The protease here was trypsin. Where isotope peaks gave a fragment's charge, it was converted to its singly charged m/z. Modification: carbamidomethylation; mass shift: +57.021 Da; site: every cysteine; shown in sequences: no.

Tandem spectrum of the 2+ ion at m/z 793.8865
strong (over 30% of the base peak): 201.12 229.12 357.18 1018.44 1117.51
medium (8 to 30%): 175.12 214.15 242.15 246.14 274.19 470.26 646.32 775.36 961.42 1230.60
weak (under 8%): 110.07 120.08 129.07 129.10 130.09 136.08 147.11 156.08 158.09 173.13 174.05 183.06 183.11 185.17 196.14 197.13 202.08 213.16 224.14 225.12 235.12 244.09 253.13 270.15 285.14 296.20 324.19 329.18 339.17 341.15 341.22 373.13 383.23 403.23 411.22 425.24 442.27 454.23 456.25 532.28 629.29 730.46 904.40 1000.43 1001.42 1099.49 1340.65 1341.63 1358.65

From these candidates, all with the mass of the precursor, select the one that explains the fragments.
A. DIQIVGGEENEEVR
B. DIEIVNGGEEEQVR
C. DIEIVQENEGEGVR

The answer is A, DIQIVGGEENEEVR.

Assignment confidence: 99%
Annotation:
1018.44 → y9
357.18 → b3
1117.51 → y10
201.12 → a2
229.12 → b2
1230.60 → y11
961.42 → y8
175.12 → y1
470.26 → b4
274.19 → y2
242.15 → int(IQ)
214.15 → int(IQ-28)
775.36 → y6
646.32 → y5
403.23 → y3
904.40 → y7
1340.65 → y12-18
185.17 → int(IV-28)
339.17 → b3-18
1001.42 → y9-17
442.27 → a4
244.09 → int(EN)
1341.63 → y12-17
373.13 → int(EEN)
341.22 → int(QIV)
532.28 → y4
158.09 → y1-17
213.16 → int(IV)
1358.65 → y12
629.29 → y5-17
1000.43 → y9-18
329.18 → a3